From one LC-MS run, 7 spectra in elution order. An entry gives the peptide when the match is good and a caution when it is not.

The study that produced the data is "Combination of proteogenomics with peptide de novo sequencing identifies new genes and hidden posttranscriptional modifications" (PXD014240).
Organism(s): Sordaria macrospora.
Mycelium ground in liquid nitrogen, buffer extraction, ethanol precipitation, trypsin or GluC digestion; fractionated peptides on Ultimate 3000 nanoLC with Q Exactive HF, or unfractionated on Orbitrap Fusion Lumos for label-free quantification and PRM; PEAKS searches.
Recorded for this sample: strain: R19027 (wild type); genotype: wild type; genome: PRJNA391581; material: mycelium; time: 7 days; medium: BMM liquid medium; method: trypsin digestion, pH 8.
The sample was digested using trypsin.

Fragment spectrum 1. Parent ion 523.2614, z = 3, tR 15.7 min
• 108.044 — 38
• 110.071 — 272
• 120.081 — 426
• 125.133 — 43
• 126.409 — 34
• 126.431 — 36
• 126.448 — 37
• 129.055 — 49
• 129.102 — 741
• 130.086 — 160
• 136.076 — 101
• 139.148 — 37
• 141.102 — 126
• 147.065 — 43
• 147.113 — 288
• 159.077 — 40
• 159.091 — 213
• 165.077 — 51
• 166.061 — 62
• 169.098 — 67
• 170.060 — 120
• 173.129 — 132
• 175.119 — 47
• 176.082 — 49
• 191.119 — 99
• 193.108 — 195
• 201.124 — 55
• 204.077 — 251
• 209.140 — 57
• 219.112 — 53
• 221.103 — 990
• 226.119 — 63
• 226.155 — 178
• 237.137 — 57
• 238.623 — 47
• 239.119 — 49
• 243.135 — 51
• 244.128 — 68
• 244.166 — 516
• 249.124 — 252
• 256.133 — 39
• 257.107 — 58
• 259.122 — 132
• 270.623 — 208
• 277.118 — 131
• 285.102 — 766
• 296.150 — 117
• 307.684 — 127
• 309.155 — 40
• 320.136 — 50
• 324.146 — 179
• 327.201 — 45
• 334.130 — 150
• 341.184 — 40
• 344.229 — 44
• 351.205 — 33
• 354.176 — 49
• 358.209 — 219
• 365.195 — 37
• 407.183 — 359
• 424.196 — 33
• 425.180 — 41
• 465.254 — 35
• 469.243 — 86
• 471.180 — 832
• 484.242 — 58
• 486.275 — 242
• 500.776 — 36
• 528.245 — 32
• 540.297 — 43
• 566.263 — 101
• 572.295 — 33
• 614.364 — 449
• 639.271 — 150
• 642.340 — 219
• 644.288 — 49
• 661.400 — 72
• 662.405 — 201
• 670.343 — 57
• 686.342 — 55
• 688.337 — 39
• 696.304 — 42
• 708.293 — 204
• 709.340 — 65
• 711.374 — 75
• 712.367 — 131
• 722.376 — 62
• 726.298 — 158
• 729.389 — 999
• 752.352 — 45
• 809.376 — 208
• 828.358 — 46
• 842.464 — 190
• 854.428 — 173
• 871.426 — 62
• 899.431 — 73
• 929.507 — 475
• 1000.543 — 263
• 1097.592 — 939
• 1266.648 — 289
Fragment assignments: 110.071 immonium H, 129.102 y1-H2O, 130.086 y1-NH3, 141.102 internal-PA-CO, 147.113 y1, 159.077 internal-AS, 159.091 immonium W, 169.098 internal-PA, 173.129 internal-SL-CO, 201.124 internal-SL, 221.103 b2-CH4SO, 226.155 y2-H2O, 244.128 internal-DK, 244.166 y2, 257.107 a2, 285.102 b2, 296.150 internal-HW-CO, 307.684 y5 2+, 320.136 b5 2+, 324.146 internal-HW, 341.184 y3-NH3, 358.209 y3, 365.195 y6 2+, 407.183 b3-CH4SO, 465.254 y8 2+, 469.243 y4-NH3, 471.180 b3, 484.242 internal-PASLD, 486.275 y4, 500.776 y9 2+, 540.297 y10-H2O 2+, 614.364 y5, 639.271 b5, 642.340 y11 2+, 708.293 b6-H2O, 711.374 y6-H2O, 712.367 y6-NH3, 726.298 b6, 729.389 y6, 842.464 y7, 929.507 y8, 1000.543 y9, 1097.592 y10, 1266.648 y11-NH3
Potential peptides:
1. M[Oxidation]HWPASLDKQNPK (confidence 0.95)
Elemental formula: C69H106N20O20S
Taxon: Sordaria macrospora
Specificity: one end was not made by the enzyme
Residues whose order the peaks leave open: M1-H2

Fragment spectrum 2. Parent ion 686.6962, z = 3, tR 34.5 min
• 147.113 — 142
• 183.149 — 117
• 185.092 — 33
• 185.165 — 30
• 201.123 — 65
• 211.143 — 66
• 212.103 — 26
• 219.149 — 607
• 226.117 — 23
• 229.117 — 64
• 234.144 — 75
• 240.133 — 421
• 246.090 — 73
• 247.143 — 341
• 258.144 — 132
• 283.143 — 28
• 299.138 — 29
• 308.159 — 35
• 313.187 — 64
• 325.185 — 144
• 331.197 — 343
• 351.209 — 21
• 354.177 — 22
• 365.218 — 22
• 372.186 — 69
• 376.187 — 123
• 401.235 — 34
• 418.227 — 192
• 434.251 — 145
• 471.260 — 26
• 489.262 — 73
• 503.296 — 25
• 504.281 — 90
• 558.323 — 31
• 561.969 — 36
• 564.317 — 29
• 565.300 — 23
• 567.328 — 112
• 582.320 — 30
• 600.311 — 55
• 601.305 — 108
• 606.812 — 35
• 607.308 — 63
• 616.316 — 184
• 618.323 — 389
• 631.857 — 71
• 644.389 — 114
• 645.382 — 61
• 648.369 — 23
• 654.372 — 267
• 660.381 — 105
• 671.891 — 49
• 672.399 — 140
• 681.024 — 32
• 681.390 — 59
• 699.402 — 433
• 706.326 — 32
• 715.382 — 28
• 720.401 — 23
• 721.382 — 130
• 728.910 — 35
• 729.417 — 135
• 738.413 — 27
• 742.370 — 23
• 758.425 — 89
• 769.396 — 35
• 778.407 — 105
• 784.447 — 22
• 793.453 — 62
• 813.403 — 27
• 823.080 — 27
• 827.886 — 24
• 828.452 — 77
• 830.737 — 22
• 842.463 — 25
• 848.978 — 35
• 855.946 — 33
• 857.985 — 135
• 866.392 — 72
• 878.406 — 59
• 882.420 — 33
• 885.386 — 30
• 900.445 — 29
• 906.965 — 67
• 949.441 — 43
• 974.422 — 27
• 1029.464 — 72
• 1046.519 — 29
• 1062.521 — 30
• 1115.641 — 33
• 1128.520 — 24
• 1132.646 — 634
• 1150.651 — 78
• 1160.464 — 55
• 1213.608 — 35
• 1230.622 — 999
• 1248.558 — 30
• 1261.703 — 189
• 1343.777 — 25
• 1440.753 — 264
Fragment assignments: 147.113 y1, 183.149 internal-PI-CO, 185.092 internal-SP, 201.123 internal-VE-CO, 211.143 internal-PI, 212.103 internal-NP, 219.149 a2, 229.117 internal-VE, 234.144 y2, 240.133 internal-EK-H2O, 247.143 b2, 258.144 internal-EK, 313.187 y3-H2O, 325.185 internal-NPI, 331.197 y3, 354.177 internal-EKN-H2O, 372.186 internal-EKN, 376.187 b3, 418.227 y4, 471.260 y5-H2O, 489.262 y5, 504.281 b4, 600.311 b5-H2O, 606.812 y11-H2O 2+, 607.308 y11-NH3 2+, 618.323 b5, 671.891 y13-H3PO4 2+, 681.024 p-NH3 3+, 681.390 y7-H2O, 699.402 y7, 715.382 b6, 728.910 y14-H3PO4 2+, 769.396 y14-NH3 2+, 828.452 b7, 1132.646 y11-H3PO4, 1213.608 y11-NH3, 1230.622 y11, 1261.703 b11-H3PO4, 1440.753 y13
Potential peptides:
1. FVEKNPIPPRT[Phospho]PIASPSK (confidence 0.90)
Elemental formula: C91H149N24O28P
Taxon: Sordaria macrospora
Residues whose order the peaks leave open: F1-V2, P8-T11, P12-I13

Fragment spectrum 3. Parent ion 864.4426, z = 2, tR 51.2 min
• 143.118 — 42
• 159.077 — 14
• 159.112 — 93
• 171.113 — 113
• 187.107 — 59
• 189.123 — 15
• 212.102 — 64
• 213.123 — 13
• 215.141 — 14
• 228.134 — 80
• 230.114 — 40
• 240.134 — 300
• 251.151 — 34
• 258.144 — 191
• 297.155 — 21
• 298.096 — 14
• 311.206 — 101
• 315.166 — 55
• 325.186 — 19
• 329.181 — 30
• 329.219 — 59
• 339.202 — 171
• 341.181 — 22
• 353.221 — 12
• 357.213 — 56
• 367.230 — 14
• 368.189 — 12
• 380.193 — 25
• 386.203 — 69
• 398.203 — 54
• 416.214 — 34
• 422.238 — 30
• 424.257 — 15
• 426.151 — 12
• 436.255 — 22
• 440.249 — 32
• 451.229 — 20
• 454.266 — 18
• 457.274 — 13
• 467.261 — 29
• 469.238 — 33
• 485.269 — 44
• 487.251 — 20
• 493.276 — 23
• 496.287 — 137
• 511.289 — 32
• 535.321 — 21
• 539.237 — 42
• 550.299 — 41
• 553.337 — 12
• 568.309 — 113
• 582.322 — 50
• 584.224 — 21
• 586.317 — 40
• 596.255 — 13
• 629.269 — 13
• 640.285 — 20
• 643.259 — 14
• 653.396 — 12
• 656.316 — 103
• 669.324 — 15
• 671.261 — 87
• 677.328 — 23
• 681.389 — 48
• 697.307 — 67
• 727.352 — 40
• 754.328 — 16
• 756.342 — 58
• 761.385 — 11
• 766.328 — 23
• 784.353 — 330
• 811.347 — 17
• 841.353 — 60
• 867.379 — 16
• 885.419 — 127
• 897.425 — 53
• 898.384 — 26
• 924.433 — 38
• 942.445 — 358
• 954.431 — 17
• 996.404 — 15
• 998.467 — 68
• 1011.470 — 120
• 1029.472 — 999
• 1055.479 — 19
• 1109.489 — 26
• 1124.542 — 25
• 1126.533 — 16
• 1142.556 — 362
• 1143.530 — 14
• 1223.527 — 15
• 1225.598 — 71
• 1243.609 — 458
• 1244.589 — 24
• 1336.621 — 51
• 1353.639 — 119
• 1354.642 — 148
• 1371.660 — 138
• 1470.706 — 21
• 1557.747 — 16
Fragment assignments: 143.118 a2, 159.077 internal-AS, 159.112 internal-SV-CO, 171.113 b2, 187.107 internal-SV, 189.123 y2, 212.102 internal-QT-H2O, 228.134 y3-H2O, 230.114 internal-QT, 240.134 b3-H2O, 251.151 internal-HL, 258.144 b3, 297.155 internal-SVQ-H2O, 298.096 internal-C[Carbamidomethyl]H, 315.166 internal-SVQ, 329.181 internal-VQT, 329.219 a4, 339.202 b4-H2O, 357.213 b4, 386.203 internal-ASVQ, 416.214 internal-SVQT, 426.151 internal-GAC[Carbamidomethyl]H, 457.274 a5, 467.261 b5-H2O, 485.269 b5, 496.287 y5, 568.309 b6-H2O, 586.317 b6, 656.316 y6, 677.328 y14-H2O 2+, 681.389 b7-H2O, 727.352 y7, 761.385 b16-H2O 2+, 885.419 y9, 924.433 y10-H2O, 942.445 y10, 1011.470 y11-H2O, 1029.472 y11, 1124.542 y12-H2O, 1142.556 y12, 1225.598 y13-H2O, 1243.609 y13, 1353.639 y14-H2O, 1354.642 y14-NH3, 1371.660 y14, 1557.747 y16
Potential peptides:
1. VASVQTISGTGAC[Carbamidomethyl]HLGGL (confidence 0.99)
Elemental formula: C72H122N22O25S
Taxon: Sordaria macrospora
Specificity: one end was not made by the enzyme
Residues whose order the peaks leave open: V1-A2, T10-G11, H14-G16, G17-L18

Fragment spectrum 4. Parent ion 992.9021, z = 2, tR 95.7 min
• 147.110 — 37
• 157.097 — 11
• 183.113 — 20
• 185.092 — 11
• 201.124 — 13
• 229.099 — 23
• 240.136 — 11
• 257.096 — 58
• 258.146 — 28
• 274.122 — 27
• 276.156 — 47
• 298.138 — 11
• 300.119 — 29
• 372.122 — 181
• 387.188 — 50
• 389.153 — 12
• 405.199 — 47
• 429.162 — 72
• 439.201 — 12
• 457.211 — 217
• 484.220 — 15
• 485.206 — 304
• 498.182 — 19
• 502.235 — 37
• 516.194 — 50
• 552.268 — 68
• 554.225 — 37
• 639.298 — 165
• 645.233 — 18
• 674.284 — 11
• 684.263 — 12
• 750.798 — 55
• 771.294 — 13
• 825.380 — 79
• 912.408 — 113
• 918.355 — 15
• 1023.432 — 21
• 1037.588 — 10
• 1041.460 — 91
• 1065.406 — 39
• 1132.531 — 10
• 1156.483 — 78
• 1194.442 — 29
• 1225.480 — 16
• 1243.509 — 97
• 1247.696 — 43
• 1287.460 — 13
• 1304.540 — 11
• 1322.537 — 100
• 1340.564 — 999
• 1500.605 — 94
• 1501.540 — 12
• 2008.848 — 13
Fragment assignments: 147.110 y1, 157.097 internal-PS-CO, 185.092 internal-PS, 229.099 a2, 257.096 b2, 258.146 y2-H2O, 274.122 internal-LC[Carbamidomethyl], 276.156 y2, 300.119 internal-PSD, 372.122 b3, 387.188 y3-H2O, 405.199 y3, 429.162 internal-PSDE, 457.211 a4, 485.206 b4, 502.235 internal-LDLC[Carbamidomethyl], 516.194 internal-PSDES, 552.268 y4, 639.298 y5, 645.233 b5, 750.798 y12 2+, 825.380 y6, 912.408 y7, 1023.432 y8-H2O, 1041.460 y8, 1156.483 y9, 1243.509 y10, 1322.537 y11-H2O, 1340.564 y11, 1500.605 y12
Potential peptides:
1. C[Pyro-carbamidomethyl]LDLC[Carbamidomethyl]PSDESWSFEEK (confidence 0.75)

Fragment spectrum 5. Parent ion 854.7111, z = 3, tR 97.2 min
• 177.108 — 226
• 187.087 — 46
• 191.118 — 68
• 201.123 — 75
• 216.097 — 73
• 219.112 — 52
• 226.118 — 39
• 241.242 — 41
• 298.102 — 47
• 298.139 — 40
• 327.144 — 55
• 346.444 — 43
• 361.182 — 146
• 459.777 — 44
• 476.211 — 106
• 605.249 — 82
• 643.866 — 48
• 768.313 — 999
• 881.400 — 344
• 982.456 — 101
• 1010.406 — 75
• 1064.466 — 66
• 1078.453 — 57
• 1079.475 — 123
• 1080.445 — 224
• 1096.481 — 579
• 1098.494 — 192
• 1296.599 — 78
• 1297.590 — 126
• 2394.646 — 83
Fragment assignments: 191.118 a2, 201.123 internal-SI, 216.097 internal-NT, 219.112 b2, 361.182 y3, 476.211 y4, 605.249 y5, 768.313 y6, 881.400 y7, 982.456 y8, 1079.475 y9-NH3, 1096.481 y9, 1296.599 y11
Potential peptides:
1. FAN[Deamidated]GTSSDDLWASINTIYEDADR (confidence 0.85)
Elemental formula: C110H160N28O43
Taxon: Sordaria macrospora
Residues whose order the peaks leave open: F1-A2, N3-A12, S13-I14, A21-R23

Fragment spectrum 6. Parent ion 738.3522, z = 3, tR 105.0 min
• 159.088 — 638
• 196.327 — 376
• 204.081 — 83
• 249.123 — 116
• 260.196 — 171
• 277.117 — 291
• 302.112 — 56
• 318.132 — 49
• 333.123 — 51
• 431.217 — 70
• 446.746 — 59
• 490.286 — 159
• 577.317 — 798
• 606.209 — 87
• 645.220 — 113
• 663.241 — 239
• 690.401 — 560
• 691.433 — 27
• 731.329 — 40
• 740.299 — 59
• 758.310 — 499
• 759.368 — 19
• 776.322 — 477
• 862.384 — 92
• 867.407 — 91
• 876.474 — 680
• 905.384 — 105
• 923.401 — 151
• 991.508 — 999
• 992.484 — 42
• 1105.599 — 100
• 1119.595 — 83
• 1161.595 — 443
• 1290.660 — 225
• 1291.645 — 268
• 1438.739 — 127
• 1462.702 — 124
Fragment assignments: 204.081 a2, 249.123 internal-FE-CO, 260.196 y2, 277.117 internal-FE, 302.112 internal-DW, 333.123 b3, 490.286 y4, 577.317 y5, 606.209 b6, 645.220 b7-H2O, 663.241 b7, 690.401 y6, 758.310 b8-H2O, 776.322 b8, 876.474 y7, 905.384 b9-H2O, 923.401 b9, 991.508 y8, 1161.595 y10, 1290.660 y11
Potential peptides:
1. C[Carbamidomethyl]ATTGDGLFEGLDWLSTELK (confidence 0.99)
Elemental formula: C97H149N23O34S
Taxon: Sordaria macrospora
Specificity: one end was not made by the enzyme
Residues whose order the peaks leave open: C1-T3, T4-D6, G11-L12, T17-E18, L19-K20

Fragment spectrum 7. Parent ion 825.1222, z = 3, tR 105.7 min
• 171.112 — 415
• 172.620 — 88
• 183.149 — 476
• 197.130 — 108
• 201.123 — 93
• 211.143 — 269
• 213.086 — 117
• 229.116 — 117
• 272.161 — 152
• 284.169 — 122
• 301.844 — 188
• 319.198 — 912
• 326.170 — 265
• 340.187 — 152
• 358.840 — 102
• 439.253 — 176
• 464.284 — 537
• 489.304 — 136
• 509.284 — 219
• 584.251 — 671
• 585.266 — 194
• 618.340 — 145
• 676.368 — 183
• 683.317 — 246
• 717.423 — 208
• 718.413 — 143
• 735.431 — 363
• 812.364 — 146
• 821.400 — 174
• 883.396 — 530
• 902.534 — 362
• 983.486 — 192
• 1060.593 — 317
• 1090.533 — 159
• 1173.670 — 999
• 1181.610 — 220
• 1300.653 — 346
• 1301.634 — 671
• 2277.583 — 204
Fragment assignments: 171.112 b2, 183.149 internal-PL-CO, 197.130 internal-PV, 201.123 y4-NH3 2+, 211.143 internal-PL, 213.086 internal-PD, 229.116 internal-DI, 272.161 b3, 319.198 y3, 326.170 internal-PDI, 340.187 internal-PLE, 439.253 internal-PDIL, 464.284 b5-H2O, 489.304 y5, 584.251 internal-PLEED, 618.340 y6, 717.423 y7, 735.431 b8, 1060.593 b11, 1090.533 y10, 1173.670 b12, 1300.653 y12
Potential peptides:
1. GITPLGPVPDILPLEEDVEAVKAT (confidence 0.90)
Elemental formula: C112H185N25O37
Taxon: Sordaria macrospora
Specificity: one end was not made by the enzyme
Residues whose order the peaks leave open: G1-I2, P4-V8, P9-I11, P13-L14, E15-D17, A20-V21, K22-T24